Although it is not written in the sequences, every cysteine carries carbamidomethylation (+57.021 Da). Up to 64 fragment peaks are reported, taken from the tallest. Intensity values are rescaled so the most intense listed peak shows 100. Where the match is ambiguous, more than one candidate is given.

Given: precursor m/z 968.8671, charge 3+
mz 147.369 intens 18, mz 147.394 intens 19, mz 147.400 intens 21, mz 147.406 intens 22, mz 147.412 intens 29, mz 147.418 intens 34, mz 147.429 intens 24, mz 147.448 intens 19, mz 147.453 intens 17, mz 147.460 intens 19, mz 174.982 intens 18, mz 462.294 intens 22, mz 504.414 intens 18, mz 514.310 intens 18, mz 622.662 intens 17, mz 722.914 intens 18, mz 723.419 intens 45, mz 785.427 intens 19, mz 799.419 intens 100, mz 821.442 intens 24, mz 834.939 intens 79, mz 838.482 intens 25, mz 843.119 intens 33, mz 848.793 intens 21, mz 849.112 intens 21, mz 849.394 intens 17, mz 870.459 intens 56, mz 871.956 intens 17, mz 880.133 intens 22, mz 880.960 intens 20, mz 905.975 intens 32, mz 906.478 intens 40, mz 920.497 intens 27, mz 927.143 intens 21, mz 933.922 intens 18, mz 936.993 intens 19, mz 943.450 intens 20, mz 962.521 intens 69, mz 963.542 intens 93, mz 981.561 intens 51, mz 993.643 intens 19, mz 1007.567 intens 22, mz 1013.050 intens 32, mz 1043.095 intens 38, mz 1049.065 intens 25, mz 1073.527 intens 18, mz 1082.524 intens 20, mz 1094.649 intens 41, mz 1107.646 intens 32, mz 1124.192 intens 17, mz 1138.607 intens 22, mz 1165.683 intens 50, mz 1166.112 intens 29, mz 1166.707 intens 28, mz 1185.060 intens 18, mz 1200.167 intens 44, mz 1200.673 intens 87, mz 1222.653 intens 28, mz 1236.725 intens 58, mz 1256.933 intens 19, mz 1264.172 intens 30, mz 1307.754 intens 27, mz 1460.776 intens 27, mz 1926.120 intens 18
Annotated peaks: b17++ (799.419), y9-H2O (963.542), y25++ 13C (1200.673), b18++ (834.939), b21++ (962.521), y12 (1236.725), b19++ (870.459), y9 (981.561), y11 (1165.683), y25++ (1200.167), y10 (1094.649), b20++ 13C (906.478), y22++ (1043.095), b22++ (1013.050), b20++ (905.975), b27-NH3++ (1264.172), y13 (1307.754), b16 (1460.776), y4 (462.294), y21++ (1007.567), y14++ (722.914)
Proposed peptide: ASSFLGEKASAGLLGAHAAAITAYALTLTK
Estimated confidence: 90%
Chemical formula: C131H214N34O40 | Monoisotopic mass: 2903.5757 Da | Mass error: +1.3 ppm | Cleavages seen: 11 of 29 | Residues whose order the peaks leave open: A1-L5, G6-K8, S10-A16, A23-L26, T27-K30

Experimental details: Recorded for this sample: run type: standard. How were the ions fragmented? By HCD. Origin: chemical peptide synthesis.